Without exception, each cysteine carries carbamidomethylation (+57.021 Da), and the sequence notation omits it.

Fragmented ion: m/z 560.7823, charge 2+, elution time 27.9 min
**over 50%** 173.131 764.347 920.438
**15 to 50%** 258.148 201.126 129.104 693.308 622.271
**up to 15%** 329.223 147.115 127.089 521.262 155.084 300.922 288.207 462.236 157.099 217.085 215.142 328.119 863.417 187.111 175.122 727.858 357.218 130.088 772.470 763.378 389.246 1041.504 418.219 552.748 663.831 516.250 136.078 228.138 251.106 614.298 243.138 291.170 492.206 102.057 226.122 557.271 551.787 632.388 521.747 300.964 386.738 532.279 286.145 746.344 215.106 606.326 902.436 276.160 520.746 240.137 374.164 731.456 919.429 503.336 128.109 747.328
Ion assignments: 147.12 -> y1 | 291.17 -> y3 | 462.24 -> y5 | 622.27 -> y6 | 693.31 -> y7 | 764.35 -> y8 | 863.42 -> y9 | 920.44 -> y10 | 201.13 -> b2 | 258.15 -> b3 | 357.22 -> b4 | 129.10 -> y1-H2O | 130.09 -> y1-NH3 | 374.16 -> y8-NH3 2+ | 902.44 -> y10-H2O | 240.14 -> b3-H2O | 173.13 -> a2 | 329.22 -> a4 | 157.10 -> internal GV | 228.14 -> internal GVA
ID: SIGVAACGNGSK
Conf.: 0.99
Modifications: only the fixed ones | Molecular formula: C44H77N15O17S | Theoretical neutral mass: 1119.5343 Da | Precursor error: +14.1 ppm | Backbone bonds with an ion: 8 of 11 | From protein: Polymer-forming cytoskeletal protein (RAK27_12920, A0AAW9JY52) | Residues: 16-27 | Organism: Carnobacterium maltaromaticum | Measured neutral mass: 1119.550 Da | Specificity: one end was not made by the enzyme | Order not fixed by the main ion series: S1-I2, G8-N9, G10-S11

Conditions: Cleaved with trypsin. Recorded with HCD fragmentation (instrument: Q Exactive HF-X).